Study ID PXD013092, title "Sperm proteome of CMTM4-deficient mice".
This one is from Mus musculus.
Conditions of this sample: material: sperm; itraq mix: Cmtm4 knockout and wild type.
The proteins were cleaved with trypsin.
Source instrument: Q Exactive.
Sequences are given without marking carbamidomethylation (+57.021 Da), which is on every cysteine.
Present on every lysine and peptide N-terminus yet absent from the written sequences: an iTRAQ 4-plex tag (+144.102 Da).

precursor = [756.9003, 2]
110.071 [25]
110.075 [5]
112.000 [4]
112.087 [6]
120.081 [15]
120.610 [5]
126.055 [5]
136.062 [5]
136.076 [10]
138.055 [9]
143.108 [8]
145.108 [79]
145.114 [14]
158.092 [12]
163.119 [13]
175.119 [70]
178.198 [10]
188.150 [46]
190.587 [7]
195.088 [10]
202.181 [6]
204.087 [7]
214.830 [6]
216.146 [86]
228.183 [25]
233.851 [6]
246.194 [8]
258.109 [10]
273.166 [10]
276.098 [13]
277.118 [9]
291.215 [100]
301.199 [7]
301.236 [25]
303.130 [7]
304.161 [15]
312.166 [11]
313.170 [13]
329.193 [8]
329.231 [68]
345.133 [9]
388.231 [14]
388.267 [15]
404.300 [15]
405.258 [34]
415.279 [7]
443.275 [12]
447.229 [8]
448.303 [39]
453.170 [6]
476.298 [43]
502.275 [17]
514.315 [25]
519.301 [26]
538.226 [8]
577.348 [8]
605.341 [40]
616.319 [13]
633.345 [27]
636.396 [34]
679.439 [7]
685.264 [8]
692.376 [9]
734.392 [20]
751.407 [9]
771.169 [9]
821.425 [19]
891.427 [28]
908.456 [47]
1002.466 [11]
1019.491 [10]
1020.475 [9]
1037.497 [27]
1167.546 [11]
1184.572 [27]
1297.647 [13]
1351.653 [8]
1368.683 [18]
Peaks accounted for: 291.215 [y1]; 405.258 [y2]; 519.301 [y3]; 633.345 [y4]; 734.392 [y5]; 821.425 [y6]; 908.456 [y7]; 1037.497 [y8]; 1184.572 [y9]; 1297.647 [y10]; 216.146 [b1]; 329.231 [b2]; 476.298 [b3]; 605.341 [b4]; 692.376 [b5]; 388.231 [y2-NH3]; 502.275 [y3-NH3]; 616.319 [y4-NH3]; 891.427 [y7-NH3]; 1019.491 [y8-H2O]; 1020.475 [y8-NH3]; 1167.546 [y9-NH3]; 188.150 [a1]; 301.236 [a2]; 448.303 [a3]; 577.348 [a4]; 277.118 [internal-FE]; 303.130 [internal-STN]; 120.081 [imm. F]; 145.108 [cleaved tag]
What it could be:
* ALFESSTNNNK | high
Modifications: only the fixed ones; Monoisotopic mass: 1511.7824 Da; Precursor error: +2.4 ppm; Explained intensity: 62%